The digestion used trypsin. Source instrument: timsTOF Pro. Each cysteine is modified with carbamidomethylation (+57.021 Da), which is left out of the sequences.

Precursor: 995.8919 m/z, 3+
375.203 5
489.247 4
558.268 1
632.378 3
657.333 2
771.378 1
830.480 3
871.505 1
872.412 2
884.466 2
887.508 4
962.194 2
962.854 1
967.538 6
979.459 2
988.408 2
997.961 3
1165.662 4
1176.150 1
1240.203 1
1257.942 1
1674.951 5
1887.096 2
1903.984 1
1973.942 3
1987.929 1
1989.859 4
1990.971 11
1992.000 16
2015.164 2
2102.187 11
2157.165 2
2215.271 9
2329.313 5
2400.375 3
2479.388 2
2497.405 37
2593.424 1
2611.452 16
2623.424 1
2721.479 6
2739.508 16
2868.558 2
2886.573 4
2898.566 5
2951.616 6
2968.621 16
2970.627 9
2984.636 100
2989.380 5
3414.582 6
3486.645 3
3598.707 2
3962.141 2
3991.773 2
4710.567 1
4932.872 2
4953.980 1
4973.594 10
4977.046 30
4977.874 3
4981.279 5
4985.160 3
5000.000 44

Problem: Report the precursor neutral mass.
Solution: Computed: 2984.654 Da. Method: (m/z − 1.00728) × 3.

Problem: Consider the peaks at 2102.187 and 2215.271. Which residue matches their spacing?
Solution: A residue mass of 113.084, that of leucine or isoleucine (L/I), matches the observed gap of 113.084.

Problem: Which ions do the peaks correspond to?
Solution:
2497.405	y23
2739.508	y25
2611.452	y24
2102.187	y19
2215.271	y20
2721.479	y25-H2O
967.538	y8
2329.313	y21
1674.951	y15
375.203	b3
489.247	b4
2886.573	y26
887.508	y16²⁺
830.480	y7
632.378	y5
1887.096	y17
2015.164	y18
2479.388	y23-H2O
884.466	b8
657.333	b6
2868.558	y26-H2O
2593.424	y24-H2O
1240.203	y23-H2O²⁺
771.378	b7

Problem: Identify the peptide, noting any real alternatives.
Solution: VFQNPANLSQLVNRPALGVHPTPQFIK
Est. probability: 0.99
Could also be: -